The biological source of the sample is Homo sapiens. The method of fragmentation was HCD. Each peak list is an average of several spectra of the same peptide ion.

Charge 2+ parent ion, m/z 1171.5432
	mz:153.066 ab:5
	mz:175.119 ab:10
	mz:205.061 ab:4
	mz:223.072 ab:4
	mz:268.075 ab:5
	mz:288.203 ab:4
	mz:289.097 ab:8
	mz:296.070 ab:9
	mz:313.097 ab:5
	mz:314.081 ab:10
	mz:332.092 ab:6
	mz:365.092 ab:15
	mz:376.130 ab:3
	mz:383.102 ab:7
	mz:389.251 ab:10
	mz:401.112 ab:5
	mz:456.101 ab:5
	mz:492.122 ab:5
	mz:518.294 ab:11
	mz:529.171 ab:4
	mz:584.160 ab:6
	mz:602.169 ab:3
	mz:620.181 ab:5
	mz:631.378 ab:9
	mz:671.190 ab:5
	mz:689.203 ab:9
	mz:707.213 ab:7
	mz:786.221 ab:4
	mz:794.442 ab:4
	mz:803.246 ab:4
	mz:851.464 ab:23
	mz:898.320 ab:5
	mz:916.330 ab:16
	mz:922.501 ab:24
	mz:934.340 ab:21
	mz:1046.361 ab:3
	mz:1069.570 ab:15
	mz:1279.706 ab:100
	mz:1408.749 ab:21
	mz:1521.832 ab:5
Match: [Acetyl]-EC[Carbamidomethyl]C[Carbamidomethyl]QSNLEPLFAGYIETLR (0.99)
Mods: acetylation on the N-terminus, carbamidomethylation on C2 and carbamidomethylation on C3
Chemical formula: C101H156N26O34S2
Monoisotopic mass: 2341.0719 Da
Protein: Keratin, type II cuticular Hb3 (KRT83, P78385)
Residues: 150-168
Organism: Homo sapiens
Residues the ladder does not order: E1-C2, P9-L10
Assignments: 175.119 = y1, 288.203 = y2, 289.097 = internal-C[Carbamidomethyl]Q, 314.081 = b2-H2O, 332.092 = b2, 376.130 = internal-C[Carbamidomethyl]QS, 389.251 = y3, 492.122 = b3, 518.294 = y4, 602.169 = b4-H2O, 620.181 = b4, 631.378 = y5, 689.203 = b5-H2O, 707.213 = b5, 794.442 = y6, 803.246 = b6-H2O, 851.464 = y7, 916.330 = b7-H2O, 922.501 = y8, 934.340 = b7, 1046.361 = b8-NH3, 1069.570 = y9, 1279.706 = y11, 1408.749 = y12, 1521.832 = y13